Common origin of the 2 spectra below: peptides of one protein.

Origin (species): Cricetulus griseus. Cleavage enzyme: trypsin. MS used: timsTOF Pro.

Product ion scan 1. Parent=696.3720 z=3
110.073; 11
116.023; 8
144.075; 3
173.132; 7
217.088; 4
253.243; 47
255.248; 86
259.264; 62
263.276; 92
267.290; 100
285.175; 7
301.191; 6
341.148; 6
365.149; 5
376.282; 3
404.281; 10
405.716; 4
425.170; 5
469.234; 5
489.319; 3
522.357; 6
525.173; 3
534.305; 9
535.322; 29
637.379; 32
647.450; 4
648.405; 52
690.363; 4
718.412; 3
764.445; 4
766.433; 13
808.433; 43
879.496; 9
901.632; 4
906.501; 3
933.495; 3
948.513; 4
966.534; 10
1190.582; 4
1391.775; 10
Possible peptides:
1. [+304.2071]-VMIC[+57.0215]PDTSLEDAK[+304.2071]: 99%
Labelled peaks:
110.073; 11 ?
116.023; 8 ?
144.075; 3 ?
173.132; 7 ?
217.088; 4 ?
253.243; 47 ?
255.248; 86 ?
259.264; 62 ?
263.276; 92 ?
267.290; 100 ?
285.175; 7 ?
301.191; 6 ?
341.148; 6 ?
365.149; 5 ?
376.282; 3 a(1)
404.281; 10 b(1)
405.716; 4 ?
425.170; 5 ?
469.234; 5 ?
489.319; 3 ?
522.357; 6 y(2)
525.173; 3 ?
534.305; 9 y(7) 2+
535.322; 29 b(2)
637.379; 32 y(3)
647.450; 4 ?
648.405; 52 b(3)
690.363; 4 parent-H2O 3+
718.412; 3 ?
764.445; 4 ?
766.433; 13 y(4)
808.433; 43 b(4)
879.496; 9 y(5)
901.632; 4 ?
906.501; 3 ?
933.495; 3 ?
948.513; 4 ?
966.534; 10 y(6)
1190.582; 4 b(8)-H2O
1391.775; 10 ?

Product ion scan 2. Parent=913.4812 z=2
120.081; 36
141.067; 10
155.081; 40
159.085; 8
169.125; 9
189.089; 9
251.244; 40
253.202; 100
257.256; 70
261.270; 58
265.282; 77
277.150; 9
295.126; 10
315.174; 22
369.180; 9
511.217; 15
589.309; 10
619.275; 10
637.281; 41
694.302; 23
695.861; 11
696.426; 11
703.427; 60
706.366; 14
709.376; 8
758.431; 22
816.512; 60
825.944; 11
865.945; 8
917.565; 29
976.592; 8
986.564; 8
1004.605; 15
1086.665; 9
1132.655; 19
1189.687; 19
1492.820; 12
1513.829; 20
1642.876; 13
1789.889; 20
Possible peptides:
1. [+304.2071]-DGLILTSQGPGTSFE: 99%
Labelled peaks:
120.081; 36 imm(F)
141.067; 10 ?
155.081; 40 ?
159.085; 8 ?
169.125; 9 ?
189.089; 9 ?
251.244; 40 ?
253.202; 100 ?
257.256; 70 ?
261.270; 58 ?
265.282; 77 ?
277.150; 9 ?
295.126; 10 y(2)
315.174; 22 ?
369.180; 9 ?
511.217; 15 ?
589.309; 10 ?
619.275; 10 y(6)-H2O
637.281; 41 y(6)
694.302; 23 y(7)
695.861; 11 ?
696.426; 11 ?
703.427; 60 b(4)
706.366; 14 ?
709.376; 8 ?
758.431; 22 ?
816.512; 60 b(5)
825.944; 11 ?
865.945; 8 ?
917.565; 29 b(6)
976.592; 8 a(7)
986.564; 8 ?
1004.605; 15 b(7)
1086.665; 9 ?
1132.655; 19 b(8)
1189.687; 19 b(9)
1492.820; 12 ?
1513.829; 20 b(13)-H2O
1642.876; 13 ?
1789.889; 20 ?

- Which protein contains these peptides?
  protein deglycase (Park7, G3IEU2).

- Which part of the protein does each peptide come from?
  VMICPDTSLEDAK (50-62), DGLILTSQGPGTSFE (149-163).

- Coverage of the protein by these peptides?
  28 of its 189 residues (15%).